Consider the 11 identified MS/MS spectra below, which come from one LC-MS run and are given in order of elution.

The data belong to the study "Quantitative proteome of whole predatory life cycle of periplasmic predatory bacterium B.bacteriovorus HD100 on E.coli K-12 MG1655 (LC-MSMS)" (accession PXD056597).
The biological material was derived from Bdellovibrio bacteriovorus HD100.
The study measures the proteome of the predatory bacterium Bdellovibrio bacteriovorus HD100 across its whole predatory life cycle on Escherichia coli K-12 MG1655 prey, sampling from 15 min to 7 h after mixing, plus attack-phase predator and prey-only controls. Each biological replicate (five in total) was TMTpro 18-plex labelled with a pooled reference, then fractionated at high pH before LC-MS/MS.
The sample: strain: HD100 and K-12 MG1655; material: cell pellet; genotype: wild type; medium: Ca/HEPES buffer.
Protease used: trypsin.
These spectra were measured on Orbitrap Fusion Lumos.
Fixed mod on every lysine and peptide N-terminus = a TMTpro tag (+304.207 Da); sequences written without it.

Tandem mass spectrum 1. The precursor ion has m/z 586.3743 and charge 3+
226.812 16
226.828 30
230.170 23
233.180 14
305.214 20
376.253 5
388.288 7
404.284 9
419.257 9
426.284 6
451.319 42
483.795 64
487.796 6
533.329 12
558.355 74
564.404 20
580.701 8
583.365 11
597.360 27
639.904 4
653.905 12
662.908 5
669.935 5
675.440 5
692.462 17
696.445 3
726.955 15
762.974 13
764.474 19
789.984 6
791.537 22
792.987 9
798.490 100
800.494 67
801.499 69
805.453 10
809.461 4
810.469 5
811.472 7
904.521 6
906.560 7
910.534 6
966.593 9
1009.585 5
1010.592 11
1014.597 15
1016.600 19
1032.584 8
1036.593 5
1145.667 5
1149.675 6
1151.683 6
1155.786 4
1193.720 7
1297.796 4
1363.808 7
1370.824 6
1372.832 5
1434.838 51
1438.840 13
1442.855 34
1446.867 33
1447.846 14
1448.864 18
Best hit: NKDVQLK
Certainty: confident
Alternative assignments: none
Peak annotations:
m/z 305.214: intact tag
m/z 419.257: b1
m/z 426.284: b2^2
m/z 451.319: y1
m/z 483.795: b3^2
m/z 533.329: b4^2
m/z 564.404: y2
m/z 580.701: parent-NH3^3
m/z 597.360: b5^2
m/z 653.905: b6^2
m/z 669.935: y6^2
m/z 675.440: y3-NH3
m/z 692.462: y3
m/z 791.537: y4
m/z 906.560: y5
m/z 966.593: b3
m/z 1193.720: b5

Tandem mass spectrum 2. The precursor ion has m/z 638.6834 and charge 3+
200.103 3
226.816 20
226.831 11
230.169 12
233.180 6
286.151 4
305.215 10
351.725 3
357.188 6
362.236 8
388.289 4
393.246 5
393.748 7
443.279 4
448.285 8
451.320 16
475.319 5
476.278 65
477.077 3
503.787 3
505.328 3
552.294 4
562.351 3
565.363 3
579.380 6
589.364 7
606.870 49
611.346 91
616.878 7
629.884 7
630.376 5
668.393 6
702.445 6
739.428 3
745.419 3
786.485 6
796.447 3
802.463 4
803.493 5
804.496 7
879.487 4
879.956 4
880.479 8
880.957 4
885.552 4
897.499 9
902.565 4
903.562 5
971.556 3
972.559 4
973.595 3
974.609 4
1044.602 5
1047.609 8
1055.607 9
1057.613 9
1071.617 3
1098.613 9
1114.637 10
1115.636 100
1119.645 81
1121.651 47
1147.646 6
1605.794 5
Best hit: SIYAGTHWDQK
Certainty: probable
Alternative assignments: none
Peak annotations:
m/z 305.215: intact tag
m/z 451.320: y1
m/z 505.328: b2
m/z 562.351: y2-NH3
m/z 579.380: y2
m/z 668.393: b3
m/z 739.428: b4
m/z 796.447: b5
m/z 879.487: b6-H2O
m/z 880.479: y4
m/z 897.499: b6

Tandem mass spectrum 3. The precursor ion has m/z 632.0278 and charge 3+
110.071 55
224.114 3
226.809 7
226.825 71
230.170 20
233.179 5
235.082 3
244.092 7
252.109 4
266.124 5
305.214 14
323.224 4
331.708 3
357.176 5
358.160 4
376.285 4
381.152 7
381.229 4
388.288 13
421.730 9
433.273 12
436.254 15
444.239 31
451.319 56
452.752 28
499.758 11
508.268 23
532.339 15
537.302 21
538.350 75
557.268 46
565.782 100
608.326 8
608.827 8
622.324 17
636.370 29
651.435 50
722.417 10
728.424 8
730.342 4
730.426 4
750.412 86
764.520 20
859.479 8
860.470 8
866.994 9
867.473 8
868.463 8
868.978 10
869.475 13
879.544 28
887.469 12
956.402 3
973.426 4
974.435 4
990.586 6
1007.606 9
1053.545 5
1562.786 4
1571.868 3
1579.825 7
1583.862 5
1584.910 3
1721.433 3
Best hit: MTVNHQDLLSK
Certainty: confident
Alternative assignments: none
Peak annotations:
m/z 110.071: immonium H
m/z 224.114: internal-NH-CO
m/z 244.092: internal-QD
m/z 252.109: internal-NH
m/z 266.124: internal-HQ
m/z 305.214: intact tag
m/z 357.176: internal-QDL
m/z 381.152: internal-HQD
m/z 436.254: b1
m/z 444.239: b5^2
m/z 451.319: y1
m/z 499.758: b6-NH3^2
m/z 508.268: b6^2
m/z 537.302: b2
m/z 538.350: y2
m/z 557.268: b7-NH3^2
m/z 565.782: b7^2
m/z 622.324: b8^2
m/z 636.370: b3
m/z 651.435: y3
m/z 722.417: a4
m/z 750.412: b4
m/z 764.520: y4
m/z 859.479: a5
m/z 879.544: y5
m/z 887.469: b5
m/z 990.586: y6-NH3
m/z 1007.606: y6

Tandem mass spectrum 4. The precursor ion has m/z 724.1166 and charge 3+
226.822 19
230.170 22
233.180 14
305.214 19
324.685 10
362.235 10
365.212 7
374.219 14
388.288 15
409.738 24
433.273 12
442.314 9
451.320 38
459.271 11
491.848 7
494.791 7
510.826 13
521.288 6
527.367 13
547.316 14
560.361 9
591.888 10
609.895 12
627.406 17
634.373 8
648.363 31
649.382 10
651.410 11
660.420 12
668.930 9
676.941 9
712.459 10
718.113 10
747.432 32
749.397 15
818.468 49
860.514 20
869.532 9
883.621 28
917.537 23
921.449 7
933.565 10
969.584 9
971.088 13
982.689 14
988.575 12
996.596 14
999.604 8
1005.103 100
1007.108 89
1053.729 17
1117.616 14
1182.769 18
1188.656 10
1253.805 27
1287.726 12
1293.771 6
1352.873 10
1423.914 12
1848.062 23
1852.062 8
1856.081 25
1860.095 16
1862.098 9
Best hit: GANTVAVAEAVKK
Certainty: confident
Alternative assignments: none
Peak annotations:
m/z 305.214: intact tag
m/z 362.235: b1
m/z 433.273: b2
m/z 442.314: y2^2
m/z 451.320: y1
m/z 491.848: y3^2
m/z 527.367: y4^2
m/z 547.316: b3
m/z 591.888: y5^2
m/z 627.406: y6^2
m/z 648.363: b4
m/z 676.941: y7^2
m/z 712.459: y8^2
m/z 718.113: parent-H2O^3
m/z 747.432: b5
m/z 818.468: b6
m/z 860.514: b12^2
m/z 869.532: y11^2
m/z 883.621: y2
m/z 917.537: b7
m/z 982.689: y3
m/z 988.575: b8
m/z 1053.729: y4
m/z 1117.616: b9
m/z 1182.769: y5
m/z 1188.656: b10
m/z 1253.805: y6
m/z 1287.726: b11
m/z 1352.873: y7
m/z 1423.914: y8

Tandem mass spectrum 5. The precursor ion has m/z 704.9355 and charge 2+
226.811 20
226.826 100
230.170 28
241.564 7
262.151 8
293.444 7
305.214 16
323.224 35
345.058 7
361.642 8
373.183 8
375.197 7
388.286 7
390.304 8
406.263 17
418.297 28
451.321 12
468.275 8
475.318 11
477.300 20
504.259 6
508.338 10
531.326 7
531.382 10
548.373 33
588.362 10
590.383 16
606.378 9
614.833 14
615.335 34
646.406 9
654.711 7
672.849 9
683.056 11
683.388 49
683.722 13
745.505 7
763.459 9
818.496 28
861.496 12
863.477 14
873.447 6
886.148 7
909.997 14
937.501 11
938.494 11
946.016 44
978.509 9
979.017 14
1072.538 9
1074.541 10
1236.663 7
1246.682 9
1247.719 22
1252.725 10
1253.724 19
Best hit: LLDGSAPK
Certainty: probable
Alternative assignments: none
Peak annotations:
m/z 305.214: intact tag
m/z 390.304: a1
m/z 418.297: b1
m/z 451.321: y1
m/z 531.382: b2
m/z 548.373: y2
m/z 646.406: b3
m/z 763.459: y5
m/z 861.496: b6

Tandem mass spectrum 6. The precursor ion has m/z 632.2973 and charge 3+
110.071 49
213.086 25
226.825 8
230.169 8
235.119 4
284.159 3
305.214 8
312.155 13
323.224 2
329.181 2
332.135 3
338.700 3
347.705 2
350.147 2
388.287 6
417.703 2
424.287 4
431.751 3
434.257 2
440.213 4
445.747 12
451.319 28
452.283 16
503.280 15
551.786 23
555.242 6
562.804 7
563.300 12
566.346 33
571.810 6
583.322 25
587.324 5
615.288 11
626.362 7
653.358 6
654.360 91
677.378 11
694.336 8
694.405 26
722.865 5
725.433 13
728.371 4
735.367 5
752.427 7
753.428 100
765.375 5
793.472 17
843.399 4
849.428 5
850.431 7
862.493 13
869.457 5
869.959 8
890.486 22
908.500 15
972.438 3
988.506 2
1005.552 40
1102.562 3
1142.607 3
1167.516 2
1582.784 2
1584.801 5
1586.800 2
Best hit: EEMASAEDLGGYYR
Certainty: probable
Alternative assignments: none
Peak annotations:
m/z 305.214: intact tag
m/z 434.257: b1
m/z 563.300: b2
m/z 615.288: y5
m/z 694.336: b3
m/z 728.371: y6
m/z 765.375: b4
m/z 843.399: y7
m/z 972.438: y8
m/z 1167.516: b8
Probably co-isolated: FMAVHPDVQDK/3 at m/z 632.35, with y1 451.319, y2 566.346, b2 583.322, b3 654.360, y3 694.405, b4 753.428, y4 793.472, b5 890.486, y5 908.500, y6 1005.552, b7 1102.562, y7 1142.607

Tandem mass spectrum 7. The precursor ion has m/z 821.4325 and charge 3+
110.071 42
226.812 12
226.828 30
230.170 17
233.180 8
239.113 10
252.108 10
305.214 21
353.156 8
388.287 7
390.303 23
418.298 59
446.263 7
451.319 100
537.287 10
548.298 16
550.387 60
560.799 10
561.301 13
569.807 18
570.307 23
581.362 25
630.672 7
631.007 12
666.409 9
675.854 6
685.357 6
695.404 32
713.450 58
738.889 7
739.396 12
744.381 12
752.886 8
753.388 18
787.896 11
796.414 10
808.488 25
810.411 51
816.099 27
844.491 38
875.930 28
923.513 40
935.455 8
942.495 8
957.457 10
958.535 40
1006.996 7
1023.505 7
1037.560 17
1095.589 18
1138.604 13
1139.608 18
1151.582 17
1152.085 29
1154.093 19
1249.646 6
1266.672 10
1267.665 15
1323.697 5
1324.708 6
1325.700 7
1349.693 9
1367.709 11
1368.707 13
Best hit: IYNLDNTQTHNMYVK
Certainty: probable
Alternative assignments: none
Peak annotations:
m/z 110.071: immonium H
m/z 239.113: internal-TH
m/z 252.108: internal-HN
m/z 305.214: intact tag
m/z 353.156: internal-THN
m/z 390.303: a1
m/z 418.298: b1
m/z 451.319: y1
m/z 548.298: y6^2
m/z 550.387: y2
m/z 581.362: b2
m/z 695.404: b3
m/z 713.450: y3
m/z 744.381: b10-NH3^2
m/z 752.886: b10^2
m/z 808.488: b4
m/z 844.491: y4
m/z 923.513: b5
m/z 958.535: y5
m/z 1037.560: b6
m/z 1095.589: y6
m/z 1138.604: b7
m/z 1139.608: b7 13C
m/z 1249.646: b8-NH3
m/z 1266.672: b8
m/z 1267.665: b8 13C
m/z 1324.708: y8
m/z 1325.700: y8 13C
m/z 1349.693: b9-H2O
m/z 1367.709: b9
m/z 1368.707: b9 13C

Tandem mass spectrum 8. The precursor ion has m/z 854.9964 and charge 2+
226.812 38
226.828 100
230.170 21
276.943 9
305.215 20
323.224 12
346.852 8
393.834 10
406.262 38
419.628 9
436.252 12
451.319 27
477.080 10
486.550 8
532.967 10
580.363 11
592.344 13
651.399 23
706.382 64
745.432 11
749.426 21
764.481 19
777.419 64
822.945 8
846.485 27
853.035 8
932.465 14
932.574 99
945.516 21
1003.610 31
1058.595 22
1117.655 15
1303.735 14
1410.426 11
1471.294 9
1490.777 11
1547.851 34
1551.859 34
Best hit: TWNAPAIAEK
Certainty: confident
Alternative assignments: none
Peak annotations:
m/z 305.215: intact tag
m/z 406.262: b1
m/z 451.319: y1
m/z 580.363: y2
m/z 592.344: b2
m/z 651.399: y3
m/z 706.382: b3
m/z 749.426: a4
m/z 764.481: y4
m/z 777.419: b4
m/z 846.485: parent-NH3^2
m/z 932.574: y6
m/z 945.516: b6
m/z 1003.610: y7
m/z 1058.595: b7
m/z 1117.655: y8
m/z 1303.735: y9

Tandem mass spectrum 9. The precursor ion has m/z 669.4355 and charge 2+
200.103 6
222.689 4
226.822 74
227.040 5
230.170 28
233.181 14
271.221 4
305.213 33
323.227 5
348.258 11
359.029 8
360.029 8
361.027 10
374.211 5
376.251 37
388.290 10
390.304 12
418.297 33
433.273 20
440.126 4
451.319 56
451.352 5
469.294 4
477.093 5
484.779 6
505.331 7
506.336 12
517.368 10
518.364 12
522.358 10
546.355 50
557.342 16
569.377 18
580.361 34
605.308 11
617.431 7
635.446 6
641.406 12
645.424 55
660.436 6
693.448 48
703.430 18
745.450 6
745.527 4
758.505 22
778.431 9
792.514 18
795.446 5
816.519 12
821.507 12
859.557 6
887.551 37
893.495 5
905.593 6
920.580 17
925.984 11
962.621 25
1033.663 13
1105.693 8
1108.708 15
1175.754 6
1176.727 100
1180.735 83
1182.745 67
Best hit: AGLVLEK
Certainty: confident
Alternative assignments: none
Peak annotations:
m/z 305.213: intact tag
m/z 348.258: a1
m/z 376.251: b1
m/z 433.273: b2
m/z 451.319: y1
m/z 518.364: a3
m/z 546.355: b3
m/z 580.361: y2
m/z 617.431: a4
m/z 645.424: b4
m/z 660.436: parent-H2O^2
m/z 693.448: y3
m/z 758.505: b5
m/z 792.514: y4
m/z 859.557: a6
m/z 887.551: b6
m/z 905.593: y5
m/z 962.621: y6

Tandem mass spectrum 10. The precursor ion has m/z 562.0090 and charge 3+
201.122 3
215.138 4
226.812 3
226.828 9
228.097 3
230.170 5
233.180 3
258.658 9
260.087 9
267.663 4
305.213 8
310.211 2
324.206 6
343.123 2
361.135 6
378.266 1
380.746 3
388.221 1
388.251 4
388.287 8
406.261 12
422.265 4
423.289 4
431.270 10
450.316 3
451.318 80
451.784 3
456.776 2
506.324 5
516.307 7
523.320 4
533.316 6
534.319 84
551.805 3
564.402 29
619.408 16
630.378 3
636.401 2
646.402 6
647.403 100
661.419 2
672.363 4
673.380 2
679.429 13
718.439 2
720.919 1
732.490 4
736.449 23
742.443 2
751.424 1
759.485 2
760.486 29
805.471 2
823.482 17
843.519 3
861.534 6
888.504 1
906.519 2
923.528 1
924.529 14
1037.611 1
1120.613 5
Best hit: TQLLTSGDLK
Certainty: confident
Alternative assignments: none
Peak annotations:
m/z 215.138: internal-LT
m/z 260.087: internal-SGD
m/z 305.213: intact tag
m/z 361.135: internal-TSGD
m/z 378.266: a1
m/z 406.261: b1
m/z 451.318: y1
m/z 506.324: a2
m/z 516.307: b2-H2O
m/z 534.319: b2
m/z 564.402: y2
m/z 619.408: a3
m/z 630.378: b3-NH3
m/z 647.403: b3
m/z 661.419: y3-H2O
m/z 679.429: y3
m/z 718.439: y4-H2O
m/z 732.490: a4
m/z 736.449: y4
m/z 760.486: b4
m/z 805.471: y5-H2O
m/z 823.482: y5
m/z 843.519: b5-H2O
m/z 861.534: b5
m/z 906.519: y6-H2O
m/z 924.529: y6
m/z 1037.611: y7
m/z 1120.613: b8

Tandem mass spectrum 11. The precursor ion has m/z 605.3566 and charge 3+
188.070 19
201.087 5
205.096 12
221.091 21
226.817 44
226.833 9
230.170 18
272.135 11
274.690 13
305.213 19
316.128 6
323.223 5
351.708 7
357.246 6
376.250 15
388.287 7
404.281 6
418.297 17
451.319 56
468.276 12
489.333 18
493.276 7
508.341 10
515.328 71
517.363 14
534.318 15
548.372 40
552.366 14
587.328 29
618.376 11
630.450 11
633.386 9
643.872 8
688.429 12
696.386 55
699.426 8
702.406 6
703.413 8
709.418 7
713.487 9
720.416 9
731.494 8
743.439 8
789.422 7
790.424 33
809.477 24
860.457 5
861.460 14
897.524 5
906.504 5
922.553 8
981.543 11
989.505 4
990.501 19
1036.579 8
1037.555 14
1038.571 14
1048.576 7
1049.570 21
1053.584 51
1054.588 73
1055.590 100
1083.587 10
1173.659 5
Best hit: IVLTYEQDPK
Certainty: confident
Alternative assignments: none
Peak annotations:
m/z 274.690: y2^2
m/z 305.213: intact tag
m/z 418.297: b1
m/z 451.319: y1
m/z 517.363: b2
m/z 548.372: y2
m/z 630.450: b3
m/z 713.487: b4-H2O
m/z 731.494: b4
Probably co-isolated: YLDIINR/2 at m/z 605.86, with y4 515.328, b3 696.386, y6 743.439, b5 922.553